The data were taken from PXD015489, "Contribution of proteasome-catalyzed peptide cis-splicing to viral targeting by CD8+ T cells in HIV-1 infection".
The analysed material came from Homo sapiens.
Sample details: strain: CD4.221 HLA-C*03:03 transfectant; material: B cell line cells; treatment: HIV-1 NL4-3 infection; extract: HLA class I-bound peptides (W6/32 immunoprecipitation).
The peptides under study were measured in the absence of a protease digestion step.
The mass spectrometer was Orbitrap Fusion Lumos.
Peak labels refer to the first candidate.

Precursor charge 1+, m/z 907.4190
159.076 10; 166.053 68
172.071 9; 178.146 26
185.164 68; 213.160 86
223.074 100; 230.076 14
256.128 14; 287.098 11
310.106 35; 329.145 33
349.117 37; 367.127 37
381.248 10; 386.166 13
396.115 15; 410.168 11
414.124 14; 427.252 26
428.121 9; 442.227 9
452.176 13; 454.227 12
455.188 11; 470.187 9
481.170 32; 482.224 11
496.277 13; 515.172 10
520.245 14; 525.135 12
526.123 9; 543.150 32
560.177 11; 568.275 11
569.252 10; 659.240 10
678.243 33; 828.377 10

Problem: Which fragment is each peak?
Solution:
- y1, 166.053
- y2, 223.074
- y3, 310.106
- y4, 367.127
- y5, 481.170
- b2, 213.160
- b4, 427.252
- y2-64, 159.076
- y4-18, 349.117
- y7-17, 678.243
- a2, 185.164
- int(NG), 172.071
- int(DN), 230.076
- int(DNG), 287.098
- int(VDN), 329.145
- int(VDNG), 386.166

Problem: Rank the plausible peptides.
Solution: LVVDNGSGM(+15.99), 0.98

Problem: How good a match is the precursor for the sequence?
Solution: The mass error is 0.0 ppm, as the calculated m/z is 907.4190.

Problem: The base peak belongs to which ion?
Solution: m/z 223.074, ion y2, the last 2 residues (GM), charge 1+.

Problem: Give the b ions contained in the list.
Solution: b2 and b4.

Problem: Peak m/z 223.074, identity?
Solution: The ion observed at m/z 223.074 is y2. It represents the last 2 residues (GM), charge 1+.